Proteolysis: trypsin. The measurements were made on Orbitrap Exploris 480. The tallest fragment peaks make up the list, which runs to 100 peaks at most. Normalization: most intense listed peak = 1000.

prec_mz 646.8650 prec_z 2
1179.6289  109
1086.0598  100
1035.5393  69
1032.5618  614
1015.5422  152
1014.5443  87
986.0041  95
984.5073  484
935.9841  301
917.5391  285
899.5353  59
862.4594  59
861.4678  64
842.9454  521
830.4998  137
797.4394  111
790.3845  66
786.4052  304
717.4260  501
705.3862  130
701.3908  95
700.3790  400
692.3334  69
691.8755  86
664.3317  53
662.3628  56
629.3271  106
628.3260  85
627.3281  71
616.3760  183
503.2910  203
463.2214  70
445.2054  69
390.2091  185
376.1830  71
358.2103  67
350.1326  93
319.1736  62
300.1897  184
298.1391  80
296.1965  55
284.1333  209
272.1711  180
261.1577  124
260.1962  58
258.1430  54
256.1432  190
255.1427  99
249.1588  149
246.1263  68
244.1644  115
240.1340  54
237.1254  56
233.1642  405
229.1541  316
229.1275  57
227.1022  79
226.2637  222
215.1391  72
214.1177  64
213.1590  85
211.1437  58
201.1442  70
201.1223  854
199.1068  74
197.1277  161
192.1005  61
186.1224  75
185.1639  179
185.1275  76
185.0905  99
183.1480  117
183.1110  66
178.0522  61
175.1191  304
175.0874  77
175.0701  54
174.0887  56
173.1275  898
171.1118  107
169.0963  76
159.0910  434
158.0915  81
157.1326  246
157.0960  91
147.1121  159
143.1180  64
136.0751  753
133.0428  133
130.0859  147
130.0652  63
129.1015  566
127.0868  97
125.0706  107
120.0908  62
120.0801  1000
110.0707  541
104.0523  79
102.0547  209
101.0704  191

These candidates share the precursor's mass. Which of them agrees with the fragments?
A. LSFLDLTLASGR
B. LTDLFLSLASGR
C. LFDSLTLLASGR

C; LFDSLTLLASGR.

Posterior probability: 99%
Assigned peaks:
  120.08 imm. F
  158.09 y1-NH3
  175.12 y1
  233.16 a2
  261.16 b2
  319.17 y3
  350.13 internal-FDS
  376.18 b3
  390.21 y4
  445.21 b4-H2O
  463.22 b4
  503.29 y5
  616.38 y6
  717.43 y7
  830.50 y8
  899.54 y9-H2O
  917.54 y9
  1014.54 y10-H2O
  1015.54 y10-NH3
  1032.56 y10
  1179.63 y11